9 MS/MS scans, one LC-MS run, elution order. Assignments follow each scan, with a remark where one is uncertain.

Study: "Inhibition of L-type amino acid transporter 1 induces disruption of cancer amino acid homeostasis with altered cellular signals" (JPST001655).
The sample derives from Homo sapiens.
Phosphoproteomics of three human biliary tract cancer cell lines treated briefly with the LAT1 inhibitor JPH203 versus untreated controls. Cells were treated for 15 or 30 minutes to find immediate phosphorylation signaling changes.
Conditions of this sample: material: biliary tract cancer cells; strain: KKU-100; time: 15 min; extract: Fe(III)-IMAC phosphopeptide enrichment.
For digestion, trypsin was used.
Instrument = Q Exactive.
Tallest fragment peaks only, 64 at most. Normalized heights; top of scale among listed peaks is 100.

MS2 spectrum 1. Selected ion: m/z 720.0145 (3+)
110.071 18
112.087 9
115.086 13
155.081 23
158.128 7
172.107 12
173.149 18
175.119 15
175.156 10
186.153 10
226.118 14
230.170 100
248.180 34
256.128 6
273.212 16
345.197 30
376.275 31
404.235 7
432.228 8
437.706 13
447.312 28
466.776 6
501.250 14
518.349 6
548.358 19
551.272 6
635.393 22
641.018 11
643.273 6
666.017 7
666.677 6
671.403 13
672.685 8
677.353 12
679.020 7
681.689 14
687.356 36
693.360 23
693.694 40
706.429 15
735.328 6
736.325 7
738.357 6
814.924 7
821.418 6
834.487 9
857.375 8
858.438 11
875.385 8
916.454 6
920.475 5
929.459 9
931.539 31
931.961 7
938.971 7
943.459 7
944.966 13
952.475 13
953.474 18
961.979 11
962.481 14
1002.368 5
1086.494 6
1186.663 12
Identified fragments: 376.275 (y1), 447.312 (y2), 548.358 (y3), 635.393 (y4), 706.429 (y5), 834.487 (y7), 931.539 (y8), 1186.663 (y11), 345.197 (b1), 432.228 (b2), 814.924 (y15-98^2), 858.438 (y16-98^2), 501.250 (b3-98), 437.706 (b6-98^2), 404.235 (a2), 687.356 (precursor-98^3), 226.118 (int. PGA), 256.128 (int. PGT), 112.087 (Imm-R-17), 230.170 (whole tag)
ID: [TMT6plex]-DSS[Phospho]C[Carbamidomethyl]GRPGTPGAASTAK[TMT6plex]
ID confidence: favoured, 70%
Other contenders: [TMT6plex]-DSSC[Carbamidomethyl]GRPGT[Phospho]PGAASTAK[TMT6plex] (outside chance, 25%)

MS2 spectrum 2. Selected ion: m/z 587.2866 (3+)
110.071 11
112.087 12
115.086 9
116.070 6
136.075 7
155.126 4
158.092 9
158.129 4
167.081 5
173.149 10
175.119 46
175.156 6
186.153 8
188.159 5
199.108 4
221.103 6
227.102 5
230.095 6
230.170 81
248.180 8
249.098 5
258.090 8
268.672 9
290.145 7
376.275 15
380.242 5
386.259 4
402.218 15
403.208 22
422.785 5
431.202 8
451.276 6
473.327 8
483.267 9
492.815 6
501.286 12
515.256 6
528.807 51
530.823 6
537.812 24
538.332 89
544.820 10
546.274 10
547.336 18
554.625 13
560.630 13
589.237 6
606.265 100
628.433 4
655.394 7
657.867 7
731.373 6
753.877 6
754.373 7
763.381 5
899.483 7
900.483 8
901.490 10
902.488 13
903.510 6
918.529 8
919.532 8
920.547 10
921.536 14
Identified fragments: 175.119 (y1), 606.265 (y5), 402.218 (b2), 380.242 (b3^2), 158.092 (y1-17), 589.237 (y5-17), 528.807 (b6-98^2), 554.625 (precursor-98^3), 112.087 (Imm-R-17), 230.170 (whole tag)
ID: [TMT6plex]-GDK[TMT6plex]LS[Phospho]DPC[Carbamidomethyl]SSR
ID confidence: probable, 90%

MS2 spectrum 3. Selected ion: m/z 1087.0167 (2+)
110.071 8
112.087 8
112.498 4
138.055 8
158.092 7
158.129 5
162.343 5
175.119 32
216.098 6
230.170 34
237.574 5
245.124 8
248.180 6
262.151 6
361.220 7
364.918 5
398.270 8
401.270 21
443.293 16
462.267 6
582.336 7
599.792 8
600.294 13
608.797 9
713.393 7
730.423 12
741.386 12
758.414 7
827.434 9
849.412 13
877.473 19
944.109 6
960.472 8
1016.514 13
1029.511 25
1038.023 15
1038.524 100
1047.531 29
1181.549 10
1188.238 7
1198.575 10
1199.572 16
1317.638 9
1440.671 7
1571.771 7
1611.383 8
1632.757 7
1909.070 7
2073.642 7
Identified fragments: 175.119 (y1), 262.151 (y2), 361.220 (y3), 462.267 (y4), 877.473 (y8), 443.293 (b2), 758.414 (b4), 158.092 (y1-17), 245.124 (y2-17), 1317.638 (y12-98), 1632.757 (y14-98), 741.386 (b4-17), 827.434 (b5-98), 1198.575 (b8-98), 599.792 (b8-98^2), 730.423 (a4), 1038.023 (precursor-98^2), 112.087 (Imm-R-17), 230.170 (whole tag)
ID: [TMT6plex]-GRWES[Phospho]QQDVSQTTVSR
ID confidence: secure, 98%

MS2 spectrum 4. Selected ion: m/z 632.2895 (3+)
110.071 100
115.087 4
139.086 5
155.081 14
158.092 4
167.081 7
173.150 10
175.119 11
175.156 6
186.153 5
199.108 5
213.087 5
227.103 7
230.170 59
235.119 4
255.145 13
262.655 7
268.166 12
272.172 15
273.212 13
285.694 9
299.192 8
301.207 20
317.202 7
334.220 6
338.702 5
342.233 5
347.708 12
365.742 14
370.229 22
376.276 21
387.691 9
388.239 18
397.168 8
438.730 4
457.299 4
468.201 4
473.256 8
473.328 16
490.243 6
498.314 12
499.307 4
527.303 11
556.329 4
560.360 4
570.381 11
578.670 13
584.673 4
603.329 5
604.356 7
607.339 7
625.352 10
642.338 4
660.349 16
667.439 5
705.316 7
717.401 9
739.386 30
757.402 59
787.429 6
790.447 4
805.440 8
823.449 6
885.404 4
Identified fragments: 175.119 (y1), 272.172 (y2), 490.243 (y4), 603.329 (y5), 660.349 (y6), 757.402 (y7), 317.202 (b1), 388.239 (b2), 556.329 (b4), 158.092 (y1-17), 255.145 (y2-17), 642.338 (y6-18), 739.386 (y7-18), 438.730 (y8-18^2), 370.229 (b2-18), 625.352 (b5-98), 705.316 (b5-18), 457.299 (a3), 155.081 (int. PG), 235.119 (int. HP), 268.166 (int. PGL), 110.071 (Imm-H), 230.170 (whole tag)
ID: [TMT6plex]-SAPAS[Phospho]PT[Phospho]HPGLMSPR
ID confidence: secure, 98%

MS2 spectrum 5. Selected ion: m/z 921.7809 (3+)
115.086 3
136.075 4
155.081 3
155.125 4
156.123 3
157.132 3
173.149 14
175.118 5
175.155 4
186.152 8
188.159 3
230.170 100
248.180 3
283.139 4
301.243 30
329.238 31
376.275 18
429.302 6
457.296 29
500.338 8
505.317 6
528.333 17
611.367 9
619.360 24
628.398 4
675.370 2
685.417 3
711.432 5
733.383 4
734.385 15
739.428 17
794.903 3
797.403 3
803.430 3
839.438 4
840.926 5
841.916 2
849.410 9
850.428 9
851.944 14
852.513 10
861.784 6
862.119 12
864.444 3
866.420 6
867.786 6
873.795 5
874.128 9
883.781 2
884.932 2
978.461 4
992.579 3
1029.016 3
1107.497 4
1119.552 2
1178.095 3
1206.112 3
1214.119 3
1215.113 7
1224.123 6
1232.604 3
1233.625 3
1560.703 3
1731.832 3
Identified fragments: 376.275 (y1), 505.317 (y2), 619.360 (y3), 734.385 (y4), 849.410 (y5), 978.461 (y6), 1107.497 (y7), 797.403 (y9^2), 840.926 (y10^2), 329.238 (b1), 457.296 (b2), 528.333 (b3), 675.370 (b4), 803.430 (b5), 611.367 (b4-64), 739.428 (b5-64), 852.513 (b6-64), 884.932 (b11-17^2), 301.243 (a1), 429.302 (a2), 500.338 (a3), 230.170 (whole tag)
ID: [TMT6plex]-VQAM[Oxidation]QIS[Phospho]SEK[TMT6plex]EEDDNEK[TMT6plex]
ID confidence: favoured, 80%
Other contenders: [TMT6plex]-VQAM[Oxidation]QISS[Phospho]EK[TMT6plex]EEDDNEK[TMT6plex] (outside chance, 20%)

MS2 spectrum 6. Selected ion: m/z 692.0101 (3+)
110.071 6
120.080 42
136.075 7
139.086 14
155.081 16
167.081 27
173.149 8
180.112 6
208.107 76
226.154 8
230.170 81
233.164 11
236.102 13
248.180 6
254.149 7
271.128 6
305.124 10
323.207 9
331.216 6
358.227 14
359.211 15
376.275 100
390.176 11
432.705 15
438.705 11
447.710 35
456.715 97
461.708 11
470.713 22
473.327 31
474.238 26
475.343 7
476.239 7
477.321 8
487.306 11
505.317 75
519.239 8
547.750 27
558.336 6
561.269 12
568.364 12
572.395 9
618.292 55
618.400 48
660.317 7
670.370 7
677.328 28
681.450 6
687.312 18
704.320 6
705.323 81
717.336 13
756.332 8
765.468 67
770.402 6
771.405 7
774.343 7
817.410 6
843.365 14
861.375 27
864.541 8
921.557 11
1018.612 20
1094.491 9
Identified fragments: 376.275 (y1), 505.317 (y2), 618.400 (y3), 765.468 (y4), 864.541 (y5), 921.557 (y6), 1018.612 (y7), 558.336 (y8^2), 359.211 (b1), 474.238 (b2), 561.269 (b3), 618.292 (b4), 705.323 (b5), 487.306 (y2-18), 687.312 (b5-18), 774.343 (b6-18), 861.375 (b7-98), 331.216 (a1), 677.328 (a5), 155.081 (int. PG), 254.149 (int. PGV), 120.080 (Imm-F), 230.170 (whole tag)
ID: [TMT6plex]-EDSGSSS[Phospho]PPGVFLEK[TMT6plex]
ID confidence: probable, 90%
Other contenders: [TMT6plex]-EDSGSS[Phospho]SPPGVFLEK[TMT6plex] (outside chance, 10%)

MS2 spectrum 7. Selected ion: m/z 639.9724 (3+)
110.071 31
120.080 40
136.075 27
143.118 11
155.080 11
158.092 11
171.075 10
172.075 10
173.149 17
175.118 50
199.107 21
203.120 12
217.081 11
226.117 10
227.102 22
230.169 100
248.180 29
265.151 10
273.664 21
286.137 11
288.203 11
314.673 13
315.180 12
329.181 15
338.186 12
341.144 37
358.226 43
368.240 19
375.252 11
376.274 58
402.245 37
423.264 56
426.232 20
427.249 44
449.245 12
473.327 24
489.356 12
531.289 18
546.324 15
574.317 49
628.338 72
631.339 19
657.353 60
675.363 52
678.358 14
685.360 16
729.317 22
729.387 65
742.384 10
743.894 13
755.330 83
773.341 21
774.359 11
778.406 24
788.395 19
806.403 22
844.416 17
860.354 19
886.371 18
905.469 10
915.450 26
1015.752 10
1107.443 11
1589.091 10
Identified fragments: 175.118 (y1), 288.203 (y2), 402.245 (y3), 531.289 (y4), 628.338 (y5), 314.673 (y5^2), 729.387 (y6), 844.416 (y7), 915.450 (y8), 358.226 (b1), 773.341 (b4), 158.092 (y1-17), 427.249 (b2-98), 574.317 (b3-98), 675.363 (b4-98), 755.330 (b4-18), 806.403 (b5-98), 886.371 (b5-18), 905.469 (b6-98), 199.107 (int. TP), 217.081 (int. DT), 227.102 (int. PE), 286.137 (int. VAD), 341.144 (int. PEN), 120.080 (Imm-F), 230.169 (whole tag)
ID: [TMT6plex]-QS[Phospho]FTMVADTPENLR
ID confidence: secure, 99%

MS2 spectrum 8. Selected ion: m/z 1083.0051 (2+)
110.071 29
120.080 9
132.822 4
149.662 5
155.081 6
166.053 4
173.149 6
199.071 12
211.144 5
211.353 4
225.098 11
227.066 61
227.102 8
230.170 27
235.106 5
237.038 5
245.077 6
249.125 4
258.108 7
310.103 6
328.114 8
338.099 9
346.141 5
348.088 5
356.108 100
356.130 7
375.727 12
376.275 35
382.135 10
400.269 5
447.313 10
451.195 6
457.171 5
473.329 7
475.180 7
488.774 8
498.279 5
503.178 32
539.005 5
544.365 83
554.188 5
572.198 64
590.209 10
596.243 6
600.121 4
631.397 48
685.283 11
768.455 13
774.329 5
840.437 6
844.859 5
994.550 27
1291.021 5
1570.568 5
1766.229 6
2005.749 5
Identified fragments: 376.275 (y1), 447.313 (y2), 544.365 (y3), 631.397 (y4), 768.455 (y5), 994.550 (y7), 227.066 (b2-98), 356.108 (b3-98), 503.178 (b4-98), 590.209 (b5-98), 774.329 (b7-98), 211.144 (int. LP), 225.098 (int. HS), 227.102 (int. PE), 235.106 (int. FS), 245.077 (int. DE), 258.108 (int. ADA), 451.195 (int. PEHS), 110.071 (Imm-H), 120.080 (Imm-F), 230.170 (whole tag)
ID: [Acetyl]-S[Phospho]DEFSLADALPEHSPAK[TMT6plex]
ID confidence: secure, 98%

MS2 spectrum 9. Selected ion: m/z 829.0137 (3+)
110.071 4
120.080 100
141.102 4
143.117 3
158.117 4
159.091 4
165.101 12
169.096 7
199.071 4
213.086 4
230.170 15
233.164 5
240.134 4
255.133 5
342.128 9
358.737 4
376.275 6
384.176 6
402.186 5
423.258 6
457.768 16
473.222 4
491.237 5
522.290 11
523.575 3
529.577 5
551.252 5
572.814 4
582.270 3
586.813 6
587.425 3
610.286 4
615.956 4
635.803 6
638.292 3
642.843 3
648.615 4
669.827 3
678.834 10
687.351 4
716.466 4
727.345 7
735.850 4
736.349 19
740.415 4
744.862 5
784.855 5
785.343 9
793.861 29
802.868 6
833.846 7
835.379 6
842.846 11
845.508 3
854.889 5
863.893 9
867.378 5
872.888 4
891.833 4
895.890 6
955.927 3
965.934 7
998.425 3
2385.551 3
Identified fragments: 587.425 (b1), 716.466 (b2), 358.737 (b2^2), 845.508 (b3), 423.258 (b3^2), 120.080 (Imm-F), 230.170 (whole tag)
ID: [TMT6plex]-K[TMT6plex]EEEDDY[Phospho]EAASDFY[Phospho]R
ID confidence: uncertain, 40%
Other contenders: [TMT6plex]-K[TMT6plex]EEEDDY[Phospho]EAAS[Phospho]DFYR (outside chance, 15%)